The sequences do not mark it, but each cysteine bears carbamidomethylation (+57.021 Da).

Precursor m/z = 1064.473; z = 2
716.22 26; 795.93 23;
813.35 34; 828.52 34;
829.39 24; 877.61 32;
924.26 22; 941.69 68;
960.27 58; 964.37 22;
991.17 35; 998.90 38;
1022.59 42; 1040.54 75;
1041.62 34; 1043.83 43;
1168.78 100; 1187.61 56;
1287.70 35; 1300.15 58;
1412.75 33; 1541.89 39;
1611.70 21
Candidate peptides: {"EIAEGVTQIVQMLET[+79.9663]EEE": "90%"}
Modified residues: phosphorylation on T15; Formula: C86H143N20O38PS; Theoretical neutral mass: 2126.9330 Da; Intensity explained: 62%; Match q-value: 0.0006; Observed mass: 2126.931 Da; Residues the ladder does not order: E1-Q8, M12-L13, T15-E18
Explained peaks:
716.22 26 = y5; 795.93 23 = unknown;
813.35 34 = unknown; 828.52 34 = b8;
829.39 24 = unknown; 877.61 32 = unknown;
924.26 22 = unknown; 941.69 68 = b9;
960.27 58 = y7; 964.37 22 = unknown;
991.17 35 = unknown; 998.90 38 = unknown;
1022.59 42 = b10-H2O; 1040.54 75 = b10;
1041.62 34 = b10 isotope; 1043.83 43 = unknown;
1168.78 100 = b11; 1187.61 56 = y9;
1287.70 35 = unknown; 1300.15 58 = unknown;
1412.75 33 = b13; 1541.89 39 = b14;
1611.70 21 = y13-NH3

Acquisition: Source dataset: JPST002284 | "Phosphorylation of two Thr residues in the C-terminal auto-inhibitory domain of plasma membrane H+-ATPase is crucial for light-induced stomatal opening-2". The biological material was derived from Arabidopsis thaliana. Phosphoproteome analysis of Arabidopsis guard cell protoplasts from wild type and phot1-5 phot2-1 mutant, kept under red light with or without a blue light pulse. The aim is to find which H+-ATPase sites are phosphorylated in response to blue light in a phototropin-dependent way. Guard cell protoplasts, TCA precipitation, urea lysis, reduction/alkylation, Lys-C/trypsin digestion, HAMMOC titania phosphopeptide enrichment, nanoLC C18 (80 min gradient), LTQ-Orbitrap DDA. Sample details: material: guard cell protoplasts; extract: phosphopeptide enrichment (HAMMOC titania). The peptides come from proteins digested with trypsin. The experiment used LTQ Orbitrap as its mass spectrometer. Fragment m/z values are accurate only to about 0.5.